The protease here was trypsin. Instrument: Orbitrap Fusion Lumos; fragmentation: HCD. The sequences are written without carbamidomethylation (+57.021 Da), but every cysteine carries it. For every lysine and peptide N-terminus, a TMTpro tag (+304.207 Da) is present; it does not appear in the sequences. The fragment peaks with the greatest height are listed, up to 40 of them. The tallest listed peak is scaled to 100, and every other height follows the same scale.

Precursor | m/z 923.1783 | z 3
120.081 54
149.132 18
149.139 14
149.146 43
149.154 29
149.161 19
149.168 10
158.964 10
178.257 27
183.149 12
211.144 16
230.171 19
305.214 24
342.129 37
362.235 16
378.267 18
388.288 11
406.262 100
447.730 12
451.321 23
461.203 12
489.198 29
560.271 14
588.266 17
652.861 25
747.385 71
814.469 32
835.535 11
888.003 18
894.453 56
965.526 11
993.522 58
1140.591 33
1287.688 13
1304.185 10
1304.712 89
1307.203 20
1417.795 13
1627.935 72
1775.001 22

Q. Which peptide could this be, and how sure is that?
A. {"TPEDFVFPLLPNEELRDK": "99%"}

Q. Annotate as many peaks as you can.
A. 120.08 is imm(F), 183.15 is int. PL-CO, 211.14 is int. PL, 305.21 is tag ion, 342.13 is int. PED, 378.27 is a1, 406.26 is b1, 451.32 is y1, 489.20 is int. PEDF, 588.27 is int. PEDFV, 652.86 is y8++, 747.39 is b4, 814.47 is y11++, 835.54 is y4, 888.00 is y12++, 894.45 is b5, 965.53 is a6, 993.52 is b6, 1140.59 is b7, 1287.69 is y8-NH3, 1304.71 is y8, 1417.80 is y9, 1627.94 is y11, 1775.00 is y12

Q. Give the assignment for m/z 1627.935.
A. The signal at m/z 1627.935 corresponds to y11, namely the last 11 residues (PLLPNEELRDK), charge 1+.